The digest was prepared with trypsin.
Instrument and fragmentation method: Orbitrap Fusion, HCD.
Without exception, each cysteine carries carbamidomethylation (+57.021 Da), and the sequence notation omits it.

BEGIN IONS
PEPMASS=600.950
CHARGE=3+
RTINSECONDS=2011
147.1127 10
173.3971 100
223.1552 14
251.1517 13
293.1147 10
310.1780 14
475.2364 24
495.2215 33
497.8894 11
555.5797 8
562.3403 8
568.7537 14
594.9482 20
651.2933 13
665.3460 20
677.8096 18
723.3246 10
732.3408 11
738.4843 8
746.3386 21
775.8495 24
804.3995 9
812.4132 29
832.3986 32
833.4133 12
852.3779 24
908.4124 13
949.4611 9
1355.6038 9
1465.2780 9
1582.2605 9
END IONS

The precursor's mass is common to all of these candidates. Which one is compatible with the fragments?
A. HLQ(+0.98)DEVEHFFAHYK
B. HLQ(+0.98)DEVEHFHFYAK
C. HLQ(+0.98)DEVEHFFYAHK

Answer: A (HLQ(+0.98)DEVEHFFAHYK).

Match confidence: very likely, 95%
What each peak is: 495.2215 b4; 832.3986 y13++; 812.4132 y6; 852.3779 b7; 775.8495 y12++; 475.2364 y7++; 746.3386 b12++; 594.9482 precursor-H2O+++; 665.3460 y5; 677.8096 b11++; 568.7537 b9++; 223.1552 a2; 310.1780 y2; 251.1517 b2; 723.3246 b6; 147.1127 y1; 949.4611 y7